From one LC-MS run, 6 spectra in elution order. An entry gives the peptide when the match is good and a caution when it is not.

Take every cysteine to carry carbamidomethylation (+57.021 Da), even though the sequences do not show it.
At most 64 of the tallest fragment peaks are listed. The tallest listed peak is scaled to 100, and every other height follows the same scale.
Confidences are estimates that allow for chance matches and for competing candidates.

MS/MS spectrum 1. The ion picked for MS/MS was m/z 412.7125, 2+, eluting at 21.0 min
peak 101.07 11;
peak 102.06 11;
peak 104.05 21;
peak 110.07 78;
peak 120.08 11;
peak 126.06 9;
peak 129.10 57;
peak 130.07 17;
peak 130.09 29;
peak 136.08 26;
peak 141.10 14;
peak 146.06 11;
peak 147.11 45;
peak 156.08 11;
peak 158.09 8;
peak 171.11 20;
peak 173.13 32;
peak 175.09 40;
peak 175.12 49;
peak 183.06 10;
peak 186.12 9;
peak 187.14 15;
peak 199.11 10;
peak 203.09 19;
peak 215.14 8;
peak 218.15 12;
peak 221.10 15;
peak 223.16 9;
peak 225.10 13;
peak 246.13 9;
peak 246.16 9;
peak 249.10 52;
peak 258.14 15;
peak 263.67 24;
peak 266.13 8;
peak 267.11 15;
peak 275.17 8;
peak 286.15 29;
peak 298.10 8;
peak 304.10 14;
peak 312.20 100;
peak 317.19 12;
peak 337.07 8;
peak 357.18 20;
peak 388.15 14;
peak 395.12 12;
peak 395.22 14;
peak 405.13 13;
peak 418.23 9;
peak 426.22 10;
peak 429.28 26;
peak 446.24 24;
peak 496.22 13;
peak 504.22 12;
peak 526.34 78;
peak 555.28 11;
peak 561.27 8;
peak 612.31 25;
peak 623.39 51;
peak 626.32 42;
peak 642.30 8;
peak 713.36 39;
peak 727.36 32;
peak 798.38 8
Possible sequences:
1. PTSTYQK, 65%
Neutral mass: 823.410 Da
Matched peaks: 101.07 is imm(Q); 129.10 is y1-H2O; 130.09 is y1-NH3; 136.08 is imm(Y); 147.11 is y1; 171.11 is a2; 199.11 is b2; 258.14 is a3; 275.17 is y2; 626.32 is y5; 727.36 is y6

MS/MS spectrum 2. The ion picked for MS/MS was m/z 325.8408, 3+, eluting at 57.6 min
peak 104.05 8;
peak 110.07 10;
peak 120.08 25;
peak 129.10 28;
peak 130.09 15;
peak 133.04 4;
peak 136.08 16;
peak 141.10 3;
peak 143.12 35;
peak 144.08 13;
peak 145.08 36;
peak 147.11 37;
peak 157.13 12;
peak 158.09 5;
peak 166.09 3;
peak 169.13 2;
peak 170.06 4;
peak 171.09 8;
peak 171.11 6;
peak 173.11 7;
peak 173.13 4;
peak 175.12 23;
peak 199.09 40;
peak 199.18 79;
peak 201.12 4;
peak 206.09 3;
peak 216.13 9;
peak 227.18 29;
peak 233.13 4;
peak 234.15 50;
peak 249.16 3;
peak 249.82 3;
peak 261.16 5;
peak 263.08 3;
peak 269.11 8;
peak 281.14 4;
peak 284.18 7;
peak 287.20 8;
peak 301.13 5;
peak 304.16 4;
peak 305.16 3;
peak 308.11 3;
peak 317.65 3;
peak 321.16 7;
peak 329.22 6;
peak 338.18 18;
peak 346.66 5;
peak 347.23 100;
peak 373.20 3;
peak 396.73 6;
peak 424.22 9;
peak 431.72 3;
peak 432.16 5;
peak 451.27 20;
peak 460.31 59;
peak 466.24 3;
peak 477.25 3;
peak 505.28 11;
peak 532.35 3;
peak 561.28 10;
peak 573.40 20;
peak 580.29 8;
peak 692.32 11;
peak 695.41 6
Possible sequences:
1. LGIMHYNK, 98%
Explained intensity: 23%
Neutral mass: 974.501 Da
Matched peaks: 104.05 is imm(M); 110.07 is imm(H); 129.10 is y1-H2O; 130.09 is y1-NH3; 136.08 is imm(Y); 143.12 is a2; 147.11 is y1; 171.11 is b2; 261.16 is y2; 281.14 is y4++; 346.66 is y5++; 424.22 is y3; 431.72 is y7++; 561.28 is y4; 692.32 is y5

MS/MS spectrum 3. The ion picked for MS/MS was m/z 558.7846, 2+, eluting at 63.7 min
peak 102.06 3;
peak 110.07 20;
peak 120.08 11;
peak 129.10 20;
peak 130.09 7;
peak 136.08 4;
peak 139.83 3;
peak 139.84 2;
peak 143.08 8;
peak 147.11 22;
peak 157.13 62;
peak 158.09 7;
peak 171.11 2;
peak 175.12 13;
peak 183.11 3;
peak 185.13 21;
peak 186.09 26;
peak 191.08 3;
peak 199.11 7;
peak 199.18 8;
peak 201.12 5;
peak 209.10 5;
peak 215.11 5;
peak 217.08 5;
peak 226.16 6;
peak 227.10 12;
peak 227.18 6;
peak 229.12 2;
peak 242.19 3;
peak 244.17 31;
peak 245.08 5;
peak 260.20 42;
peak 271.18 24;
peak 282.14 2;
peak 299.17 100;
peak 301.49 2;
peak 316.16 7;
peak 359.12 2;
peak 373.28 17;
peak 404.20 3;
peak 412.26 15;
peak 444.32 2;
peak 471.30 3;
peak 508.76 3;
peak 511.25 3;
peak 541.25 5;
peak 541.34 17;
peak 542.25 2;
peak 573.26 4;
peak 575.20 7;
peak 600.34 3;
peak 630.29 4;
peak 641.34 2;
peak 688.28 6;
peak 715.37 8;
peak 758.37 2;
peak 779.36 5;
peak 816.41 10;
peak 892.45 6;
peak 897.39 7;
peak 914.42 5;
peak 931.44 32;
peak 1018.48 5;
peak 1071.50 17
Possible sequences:
1. ALDTDENLPK isolated at M+1, 99%
Explained intensity: 33%
Neutral mass: 1115.555 Da (M+1 peak)
Matched peaks: 102.06 is imm(E); 129.10 is y1-H2O; 130.09 is y1-NH3; 147.11 is y1; 157.13 is a2; 185.13 is b2; 226.16 is y2-H2O; 244.17 is y2; 282.14 is b3-H2O; 359.12 is int. DEN; 471.30 is y4; 600.34 is y5; 715.37 is y6; 816.41 is y7; 931.44 is y8

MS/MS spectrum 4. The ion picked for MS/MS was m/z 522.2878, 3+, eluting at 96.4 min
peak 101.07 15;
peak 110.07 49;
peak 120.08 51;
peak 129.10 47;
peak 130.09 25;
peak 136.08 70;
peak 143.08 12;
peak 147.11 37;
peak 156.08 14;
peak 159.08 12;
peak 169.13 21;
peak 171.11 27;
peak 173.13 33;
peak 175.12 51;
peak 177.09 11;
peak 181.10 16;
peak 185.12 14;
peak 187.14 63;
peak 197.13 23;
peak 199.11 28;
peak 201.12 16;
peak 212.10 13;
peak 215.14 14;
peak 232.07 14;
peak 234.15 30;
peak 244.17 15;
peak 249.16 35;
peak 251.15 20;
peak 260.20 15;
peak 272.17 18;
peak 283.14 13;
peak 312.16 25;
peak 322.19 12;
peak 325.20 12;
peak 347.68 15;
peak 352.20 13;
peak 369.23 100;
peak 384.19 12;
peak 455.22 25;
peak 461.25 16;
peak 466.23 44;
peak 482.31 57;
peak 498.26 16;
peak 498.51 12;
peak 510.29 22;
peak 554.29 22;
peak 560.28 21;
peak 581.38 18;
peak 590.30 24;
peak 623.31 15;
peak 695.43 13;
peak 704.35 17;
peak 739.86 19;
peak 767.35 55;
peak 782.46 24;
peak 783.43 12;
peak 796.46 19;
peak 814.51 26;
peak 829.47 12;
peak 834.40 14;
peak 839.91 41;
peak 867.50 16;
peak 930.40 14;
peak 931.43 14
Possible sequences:
1. PGSAAAVSAASNVIPPR, 99%
Explained intensity: 23%
Neutral mass: 1563.842 Da
Matched peaks: 175.12 is y1; 185.12 is y3++; 272.17 is y2; 352.20 is y3-NH3; 369.23 is y3; 384.19 is b5; 455.22 is b6; 482.31 is y4; 554.29 is b7; 581.38 is y5; 623.31 is b8-H2O; 782.46 is y7

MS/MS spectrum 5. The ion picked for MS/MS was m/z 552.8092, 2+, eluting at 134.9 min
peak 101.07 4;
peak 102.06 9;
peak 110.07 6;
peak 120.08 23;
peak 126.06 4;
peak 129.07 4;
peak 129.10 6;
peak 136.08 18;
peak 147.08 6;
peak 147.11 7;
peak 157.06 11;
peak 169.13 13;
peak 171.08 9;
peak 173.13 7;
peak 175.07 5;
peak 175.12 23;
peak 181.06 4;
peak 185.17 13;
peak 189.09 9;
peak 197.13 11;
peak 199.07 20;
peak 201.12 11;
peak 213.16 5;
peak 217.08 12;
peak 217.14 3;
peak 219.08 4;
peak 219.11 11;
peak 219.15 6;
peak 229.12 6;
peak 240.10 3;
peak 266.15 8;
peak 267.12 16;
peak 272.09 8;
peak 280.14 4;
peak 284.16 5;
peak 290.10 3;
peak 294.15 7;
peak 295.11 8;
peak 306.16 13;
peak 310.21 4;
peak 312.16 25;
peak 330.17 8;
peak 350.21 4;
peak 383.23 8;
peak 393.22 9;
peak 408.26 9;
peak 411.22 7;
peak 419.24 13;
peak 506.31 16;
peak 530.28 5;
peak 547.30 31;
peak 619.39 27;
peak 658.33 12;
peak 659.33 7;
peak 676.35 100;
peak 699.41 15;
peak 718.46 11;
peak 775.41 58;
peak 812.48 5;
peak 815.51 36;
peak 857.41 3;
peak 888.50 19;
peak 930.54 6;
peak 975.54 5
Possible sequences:
1. SSDPVLLAFR, 90%
Explained intensity: 28%
Neutral mass: 1103.604 Da
Matched peaks: 120.08 is imm(F); 147.08 is a2; 157.06 is b2-H2O; 175.07 is b2; 175.12 is y1; 272.09 is b3-H2O; 290.10 is b3; 310.21 is int. PVL; 312.16 is int. DPV; 393.22 is y3; 408.26 is y7++; 506.31 is y4; 619.39 is y5; 718.46 is y6; 815.51 is y7; 930.54 is y8

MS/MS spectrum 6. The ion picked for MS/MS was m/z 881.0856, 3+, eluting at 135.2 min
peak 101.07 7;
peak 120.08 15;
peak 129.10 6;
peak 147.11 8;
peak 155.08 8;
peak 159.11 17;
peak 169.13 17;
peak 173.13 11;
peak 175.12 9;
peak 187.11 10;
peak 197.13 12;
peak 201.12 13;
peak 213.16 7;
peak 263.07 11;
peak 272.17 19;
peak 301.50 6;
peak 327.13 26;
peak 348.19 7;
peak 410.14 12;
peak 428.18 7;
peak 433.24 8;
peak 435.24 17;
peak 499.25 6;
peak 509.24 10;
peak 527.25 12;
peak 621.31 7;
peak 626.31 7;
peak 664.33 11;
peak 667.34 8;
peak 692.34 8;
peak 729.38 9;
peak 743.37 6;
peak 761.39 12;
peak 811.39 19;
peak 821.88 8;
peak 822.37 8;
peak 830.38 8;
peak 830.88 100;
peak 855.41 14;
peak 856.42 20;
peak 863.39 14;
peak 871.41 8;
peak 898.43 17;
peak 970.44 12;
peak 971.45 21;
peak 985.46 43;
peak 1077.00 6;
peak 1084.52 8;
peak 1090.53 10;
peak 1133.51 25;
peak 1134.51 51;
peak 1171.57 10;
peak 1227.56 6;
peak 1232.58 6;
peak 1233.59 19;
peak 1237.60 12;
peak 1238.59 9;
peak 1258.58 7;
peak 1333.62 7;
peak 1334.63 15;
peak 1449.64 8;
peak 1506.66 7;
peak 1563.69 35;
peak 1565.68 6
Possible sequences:
1. SLFEGQVFTTGSQSSVSSGSSFSQAK isolated at M+1, 90%
Explained intensity: 23%
Neutral mass: 2640.235 Da (M+1 peak)
Matched peaks: 101.07 is imm(Q); 120.08 is imm(F); 129.10 is y1-H2O; 147.11 is y1; 173.13 is a2; 201.12 is b2; 348.19 is b3; 433.24 is y4; 667.34 is y6; 743.37 is b7-H2O; 761.39 is b7; 811.39 is y8; 898.43 is y9; 985.46 is y10; 1084.52 is y11; 1171.57 is y12; 1258.58 is y13

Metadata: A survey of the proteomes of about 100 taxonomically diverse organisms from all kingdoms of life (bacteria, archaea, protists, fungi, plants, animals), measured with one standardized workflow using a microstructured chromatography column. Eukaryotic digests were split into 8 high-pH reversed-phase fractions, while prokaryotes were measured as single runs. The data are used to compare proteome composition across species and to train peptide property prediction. Digestion was done with trypsin. Run on Q Exactive, fragmented with HCD.